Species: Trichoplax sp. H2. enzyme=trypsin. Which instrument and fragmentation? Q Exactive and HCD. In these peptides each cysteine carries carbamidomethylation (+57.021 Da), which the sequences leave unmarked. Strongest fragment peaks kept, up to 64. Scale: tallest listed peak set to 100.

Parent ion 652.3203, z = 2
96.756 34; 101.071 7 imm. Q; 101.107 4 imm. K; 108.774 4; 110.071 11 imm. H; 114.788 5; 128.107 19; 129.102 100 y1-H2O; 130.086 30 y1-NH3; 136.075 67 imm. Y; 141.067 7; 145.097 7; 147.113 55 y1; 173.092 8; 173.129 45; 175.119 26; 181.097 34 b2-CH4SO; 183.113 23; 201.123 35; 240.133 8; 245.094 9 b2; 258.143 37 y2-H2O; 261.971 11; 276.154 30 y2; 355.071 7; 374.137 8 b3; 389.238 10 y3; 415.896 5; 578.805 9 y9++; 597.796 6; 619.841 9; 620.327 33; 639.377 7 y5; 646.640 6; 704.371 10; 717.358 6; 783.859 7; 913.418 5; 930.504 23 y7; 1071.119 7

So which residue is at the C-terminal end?
Lysine, symbol K.

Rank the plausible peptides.
  M[Oxidation]PEYQHLLEK	99%

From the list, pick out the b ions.
b2 and b3.

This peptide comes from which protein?
Transaldolase (TRIADDRAFT_38460, B3SBL6, Trichoplax adhaerens), residues 45 to 54.